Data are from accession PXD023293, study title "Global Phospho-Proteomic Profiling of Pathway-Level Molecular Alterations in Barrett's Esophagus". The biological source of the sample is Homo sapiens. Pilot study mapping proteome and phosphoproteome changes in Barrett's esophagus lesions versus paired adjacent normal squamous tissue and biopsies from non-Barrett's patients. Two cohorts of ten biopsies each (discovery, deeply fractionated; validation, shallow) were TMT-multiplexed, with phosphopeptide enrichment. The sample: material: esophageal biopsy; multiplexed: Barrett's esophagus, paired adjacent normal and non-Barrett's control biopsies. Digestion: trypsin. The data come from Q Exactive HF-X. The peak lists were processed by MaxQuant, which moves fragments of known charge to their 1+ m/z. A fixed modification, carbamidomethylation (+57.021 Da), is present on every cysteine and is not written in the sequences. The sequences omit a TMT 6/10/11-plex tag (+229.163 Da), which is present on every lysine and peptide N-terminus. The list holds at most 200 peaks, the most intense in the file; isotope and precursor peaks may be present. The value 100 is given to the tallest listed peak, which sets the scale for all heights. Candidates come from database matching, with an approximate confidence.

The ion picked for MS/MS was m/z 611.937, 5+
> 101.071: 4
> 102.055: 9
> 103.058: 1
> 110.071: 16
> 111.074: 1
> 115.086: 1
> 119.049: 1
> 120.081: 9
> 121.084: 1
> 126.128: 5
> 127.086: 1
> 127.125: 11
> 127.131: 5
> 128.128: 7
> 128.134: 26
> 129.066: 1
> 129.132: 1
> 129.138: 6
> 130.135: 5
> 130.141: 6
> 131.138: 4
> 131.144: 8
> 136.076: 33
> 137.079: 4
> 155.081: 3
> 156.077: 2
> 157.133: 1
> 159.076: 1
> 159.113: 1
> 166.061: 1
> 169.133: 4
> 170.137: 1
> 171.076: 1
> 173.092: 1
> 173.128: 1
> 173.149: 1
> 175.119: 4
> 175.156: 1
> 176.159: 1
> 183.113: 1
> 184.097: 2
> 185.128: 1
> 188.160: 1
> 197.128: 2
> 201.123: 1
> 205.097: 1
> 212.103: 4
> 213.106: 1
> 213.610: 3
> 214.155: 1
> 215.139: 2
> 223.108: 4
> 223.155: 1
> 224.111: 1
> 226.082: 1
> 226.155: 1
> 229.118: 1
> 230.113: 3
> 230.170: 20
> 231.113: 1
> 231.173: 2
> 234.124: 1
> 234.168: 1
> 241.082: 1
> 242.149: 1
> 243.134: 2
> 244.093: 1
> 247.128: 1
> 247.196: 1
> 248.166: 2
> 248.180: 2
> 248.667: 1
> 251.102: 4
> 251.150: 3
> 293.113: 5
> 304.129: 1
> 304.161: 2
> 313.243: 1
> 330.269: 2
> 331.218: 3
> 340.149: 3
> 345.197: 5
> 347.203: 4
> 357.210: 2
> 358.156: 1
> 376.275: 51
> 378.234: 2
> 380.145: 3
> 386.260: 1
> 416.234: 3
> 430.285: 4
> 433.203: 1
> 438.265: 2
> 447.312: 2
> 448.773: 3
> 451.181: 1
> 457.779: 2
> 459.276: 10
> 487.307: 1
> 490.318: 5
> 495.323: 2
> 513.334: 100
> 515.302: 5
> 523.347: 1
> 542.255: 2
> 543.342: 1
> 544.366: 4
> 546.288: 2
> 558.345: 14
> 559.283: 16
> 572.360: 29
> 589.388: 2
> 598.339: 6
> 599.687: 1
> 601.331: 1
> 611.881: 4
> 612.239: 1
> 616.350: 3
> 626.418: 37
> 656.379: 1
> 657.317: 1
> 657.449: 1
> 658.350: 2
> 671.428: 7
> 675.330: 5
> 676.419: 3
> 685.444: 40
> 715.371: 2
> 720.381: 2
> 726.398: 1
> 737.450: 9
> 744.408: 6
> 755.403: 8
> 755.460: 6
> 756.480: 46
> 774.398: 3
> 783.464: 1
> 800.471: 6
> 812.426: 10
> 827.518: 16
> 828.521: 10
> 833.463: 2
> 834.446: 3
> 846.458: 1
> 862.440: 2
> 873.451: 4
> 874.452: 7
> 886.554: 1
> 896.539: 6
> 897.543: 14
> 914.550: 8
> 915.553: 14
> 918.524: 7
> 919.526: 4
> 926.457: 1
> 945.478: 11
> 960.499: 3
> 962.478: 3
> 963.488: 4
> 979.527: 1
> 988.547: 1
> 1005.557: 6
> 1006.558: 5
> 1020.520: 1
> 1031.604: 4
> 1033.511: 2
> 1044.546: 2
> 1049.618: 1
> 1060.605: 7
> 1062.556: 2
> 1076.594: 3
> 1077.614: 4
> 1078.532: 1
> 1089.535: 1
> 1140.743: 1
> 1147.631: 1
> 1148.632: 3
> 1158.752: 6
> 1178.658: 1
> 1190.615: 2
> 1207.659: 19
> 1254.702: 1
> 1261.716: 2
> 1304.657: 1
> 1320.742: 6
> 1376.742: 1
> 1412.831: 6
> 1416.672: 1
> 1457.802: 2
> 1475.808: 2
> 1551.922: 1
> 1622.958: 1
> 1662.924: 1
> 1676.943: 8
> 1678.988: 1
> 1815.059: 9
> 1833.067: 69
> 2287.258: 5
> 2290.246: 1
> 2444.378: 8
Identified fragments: 376.275 [y1], 490.318 [y2], 589.388 [y3], 676.419 [y4], 1551.922 [y9], 1622.958 [y10], 438.265 [b2], 601.331 [b3], 658.350 [b4], 715.371 [b5], 862.440 [b6], 963.488 [b7], 1062.556 [b8], 1190.615 [b9], 1304.657 [b10], 572.360 [y3-NH3], 988.547 [y13-H2O++], 945.478 [b7-H2O], 1044.546 [b8-H2O], 1416.672 [b11-NH3], 834.446 [a6], 543.342 [internal ANK], 101.071 [imm. Q], 102.055 [imm. E], 110.071 [imm. H], 120.081 [imm. F], 136.076 [imm. Y], 230.170 [intact tag], 126.128 [tag reporter], 127.125 [tag reporter], 127.131 [tag reporter], 128.128 [tag reporter], 128.134 [tag reporter], 129.132 [tag reporter], 129.138 [tag reporter], 130.135 [tag reporter], 130.141 [tag reporter], 131.138 [tag reporter], 131.144 [tag reporter], 103.058 [imm. E M+1], 111.074 [imm. H M+1], 121.084 [imm. F M+1], 137.079 [imm. Y M+1], 231.173 [intact tag M+1]
Suggested sequence: AHYGGFTVQNEANKYQISVNK
How sure: confident
Formula: C129[13C]12H218N33[15N]3O39
Calculated mass: 3054.6496 Da
Intensity explained: 29%
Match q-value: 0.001
Measured neutral mass: 3054.649 Da
Order not shown by the fragments: A1-H2, N13-I17